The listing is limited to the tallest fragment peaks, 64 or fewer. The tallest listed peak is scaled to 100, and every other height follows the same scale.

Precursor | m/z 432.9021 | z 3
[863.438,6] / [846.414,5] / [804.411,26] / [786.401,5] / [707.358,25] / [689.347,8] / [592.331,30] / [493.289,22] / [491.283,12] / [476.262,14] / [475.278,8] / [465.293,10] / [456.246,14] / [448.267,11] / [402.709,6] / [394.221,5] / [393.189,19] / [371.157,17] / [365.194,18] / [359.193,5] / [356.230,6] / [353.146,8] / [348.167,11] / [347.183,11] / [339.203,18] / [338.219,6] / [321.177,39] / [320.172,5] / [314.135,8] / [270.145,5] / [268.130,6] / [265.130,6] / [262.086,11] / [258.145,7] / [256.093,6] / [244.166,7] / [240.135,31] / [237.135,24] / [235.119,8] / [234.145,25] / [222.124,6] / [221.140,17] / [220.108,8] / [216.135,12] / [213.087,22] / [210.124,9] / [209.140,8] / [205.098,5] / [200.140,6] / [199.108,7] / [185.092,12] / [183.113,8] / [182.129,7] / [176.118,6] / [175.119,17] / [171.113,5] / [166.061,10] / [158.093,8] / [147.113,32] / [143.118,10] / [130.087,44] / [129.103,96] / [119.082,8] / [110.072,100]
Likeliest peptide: KQVHPDTGISSK (prob. 99%)
Chemical formula: C55H93N17O19 | Calculated monoisotopic mass: 1295.6834 Da | Precursor mass error: +0.9 ppm | Explained intensity: 75% | Measured neutral mass: 1295.684 Da | Termini: one end was not made by the enzyme | Order not shown by the fragments: K1-V3
Peak annotations: {"147.113": "y1", "234.145": "y2", "321.177": "y3", "491.283": "y5", "592.331": "y6", "707.358": "y7", "804.411": "y8", "402.709": "y8^2", "356.230": "b3", "493.289": "b4", "863.438": "b8", "129.103": "y1-H2O", "130.087": "y1-NH3", "216.135": "y2-H2O", "689.347": "y7-H2O", "786.401": "y8-H2O", "240.135": "b2-NH3", "338.219": "b3-H2O", "339.203": "b3-NH3", "475.278": "b4-H2O", "476.262": "b4-NH3", "846.414": "b8-NH3", "465.293": "a4", "143.118": "internal GI-CO", "171.113": "internal GI", "185.092": "internal PD-CO", "209.140": "internal VH-CO", "213.087": "internal PD", "235.119": "internal HP", "237.135": "internal VH", "258.145": "internal GIS", "314.135": "internal PDT", "359.193": "internal TGIS", "365.194": "internal QVH", "371.157": "internal PDTG", "110.072": "H immonium"}

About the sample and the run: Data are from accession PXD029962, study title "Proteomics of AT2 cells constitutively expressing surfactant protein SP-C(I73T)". The sample originates from Mus musculus. Experimental condition: strain: C57BL/6J; material: isolated lung alveolar type 2 cells; genotype: Sftpc I73T knock-in with Emc3 deletion in AT2 cells (I73T/CreERT;Emc3 flox/flox). Protease for the digest: trypsin. Spectra were acquired by HCD fragmentation; the instrument was Q Exactive HF.